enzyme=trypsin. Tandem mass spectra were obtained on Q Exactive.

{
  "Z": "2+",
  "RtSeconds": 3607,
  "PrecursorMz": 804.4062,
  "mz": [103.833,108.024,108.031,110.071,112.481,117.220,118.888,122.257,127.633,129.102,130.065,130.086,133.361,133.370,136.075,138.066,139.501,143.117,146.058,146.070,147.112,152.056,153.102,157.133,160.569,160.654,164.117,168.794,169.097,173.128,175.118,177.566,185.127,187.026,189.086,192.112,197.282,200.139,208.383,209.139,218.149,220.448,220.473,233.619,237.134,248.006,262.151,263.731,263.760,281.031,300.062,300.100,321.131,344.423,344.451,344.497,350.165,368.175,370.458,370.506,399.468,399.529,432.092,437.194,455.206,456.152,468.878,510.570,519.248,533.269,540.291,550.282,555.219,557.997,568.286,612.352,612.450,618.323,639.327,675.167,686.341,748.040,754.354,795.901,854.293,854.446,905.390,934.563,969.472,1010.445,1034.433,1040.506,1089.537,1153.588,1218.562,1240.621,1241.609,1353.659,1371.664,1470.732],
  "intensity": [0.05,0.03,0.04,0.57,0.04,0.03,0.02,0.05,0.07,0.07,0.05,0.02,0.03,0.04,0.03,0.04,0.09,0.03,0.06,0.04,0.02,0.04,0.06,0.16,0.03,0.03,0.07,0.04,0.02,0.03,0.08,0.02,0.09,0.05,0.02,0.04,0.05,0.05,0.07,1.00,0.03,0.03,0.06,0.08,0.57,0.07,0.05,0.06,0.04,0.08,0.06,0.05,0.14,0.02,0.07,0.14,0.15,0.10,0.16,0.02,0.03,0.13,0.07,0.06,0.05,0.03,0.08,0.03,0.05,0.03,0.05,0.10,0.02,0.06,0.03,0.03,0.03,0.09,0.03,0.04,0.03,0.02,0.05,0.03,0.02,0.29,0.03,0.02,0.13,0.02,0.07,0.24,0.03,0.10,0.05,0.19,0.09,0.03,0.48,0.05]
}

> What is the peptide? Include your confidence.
{"HVMSIADHVVQESR": "fairly high"}

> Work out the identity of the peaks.
110.071,immonium H
157.133,internal-IA-CO
175.118,y1
185.127,internal-IA
209.139,a2
237.134,b2
262.151,y2
350.165,b3-H2O
368.175,b3
437.194,b4-H2O
455.206,b4
519.248,y4
540.291,a5
550.282,b5-H2O
568.286,b5
618.323,y5
639.327,b6
686.341,y12++
754.354,b7
854.446,y7
969.472,y8
1040.506,y9
1089.537,b10
1153.588,y10
1240.621,y11
1353.659,y12-H2O
1371.664,y12
1470.732,y13

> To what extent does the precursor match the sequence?
The calculated m/z equals 804.4016; accordingly, the error equals +5.8 ppm.

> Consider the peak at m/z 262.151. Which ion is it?
Identity of m/z 262.151: y2 - the last 2 residues (SR), charge 1+.

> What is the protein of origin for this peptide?
Ribosomal silencing factor RsfS (rsfS, P0AAT6, Escherichia coli), residues 47 to 60.